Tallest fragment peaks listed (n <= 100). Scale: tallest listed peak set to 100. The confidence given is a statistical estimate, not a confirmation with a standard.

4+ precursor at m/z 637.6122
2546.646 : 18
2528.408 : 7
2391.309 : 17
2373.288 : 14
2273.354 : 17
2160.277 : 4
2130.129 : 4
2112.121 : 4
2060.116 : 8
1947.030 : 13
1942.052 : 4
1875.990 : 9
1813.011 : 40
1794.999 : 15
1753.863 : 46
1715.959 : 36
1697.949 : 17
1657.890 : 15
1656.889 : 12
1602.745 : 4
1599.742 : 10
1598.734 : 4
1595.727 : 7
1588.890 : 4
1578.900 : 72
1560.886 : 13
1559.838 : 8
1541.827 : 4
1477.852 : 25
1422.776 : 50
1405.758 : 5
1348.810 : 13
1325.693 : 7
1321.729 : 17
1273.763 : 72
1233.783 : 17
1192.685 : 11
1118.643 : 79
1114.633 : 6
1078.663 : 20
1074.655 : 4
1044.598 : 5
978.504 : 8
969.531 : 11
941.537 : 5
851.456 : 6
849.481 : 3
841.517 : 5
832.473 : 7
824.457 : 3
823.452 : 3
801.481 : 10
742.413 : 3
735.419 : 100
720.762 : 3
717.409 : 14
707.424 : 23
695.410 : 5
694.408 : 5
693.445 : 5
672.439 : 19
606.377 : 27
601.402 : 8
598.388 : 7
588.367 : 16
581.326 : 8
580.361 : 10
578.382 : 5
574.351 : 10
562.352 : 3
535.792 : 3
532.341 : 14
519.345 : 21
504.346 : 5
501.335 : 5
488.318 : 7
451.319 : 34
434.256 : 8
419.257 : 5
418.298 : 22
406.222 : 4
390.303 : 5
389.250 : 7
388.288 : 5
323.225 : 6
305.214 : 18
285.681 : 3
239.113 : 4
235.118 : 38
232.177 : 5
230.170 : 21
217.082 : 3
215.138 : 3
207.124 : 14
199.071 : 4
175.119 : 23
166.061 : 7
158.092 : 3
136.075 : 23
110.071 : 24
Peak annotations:
110.07,imm H
158.09,y1-NH3
175.12,y1
199.07,internal-SE-H2O
207.12,internal-PH-CO
215.14,internal-TI
217.08,internal-SE
235.12,internal-PH
239.11,internal-HT
305.21,intact tag
389.25,y3
390.30,a1
418.30,b1
488.32,y4
501.34,b2-H2O
519.35,b2
535.79,b7^2
562.35,internal-K[TMTpro]E
578.38,a3
588.37,b3-H2O
601.40,y5
606.38,b3
672.44,y6
707.42,a4
717.41,b4-H2O
735.42,b4
801.48,y7
832.47,b5
849.48,y12-H2O^2
941.54,a6
969.53,b6
1233.78,y8
1348.81,y9
1477.85,y10
1560.89,y11-H2O
1578.90,y11
1697.95,y12-H2O
1715.96,y12
1795.00,y13-H2O
1813.01,y13
1875.99,b11
1942.05,y14
1947.03,b12
2060.12,b13
2112.12,y16-H2O
2130.13,y16
Likeliest peptide: [TMTpro]-LTSEPHTEDK[TMTpro]EALVTIR (99%)
Elemental formula: C99[13C]14H189N25[15N]4O36
Matched intensity: 52%
Bond coverage: 15 of 16

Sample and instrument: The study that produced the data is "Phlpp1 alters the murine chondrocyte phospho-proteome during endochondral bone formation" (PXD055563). The analysed material came from Mus musculus. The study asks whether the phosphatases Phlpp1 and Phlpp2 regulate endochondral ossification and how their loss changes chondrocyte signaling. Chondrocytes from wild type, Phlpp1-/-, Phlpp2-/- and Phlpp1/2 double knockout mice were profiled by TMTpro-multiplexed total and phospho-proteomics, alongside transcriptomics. Sample details: material: chondrocytes; extract: total protein (unenriched); fraction: 02. The peptides result from digestion with trypsin. Source instrument: Orbitrap Fusion Lumos.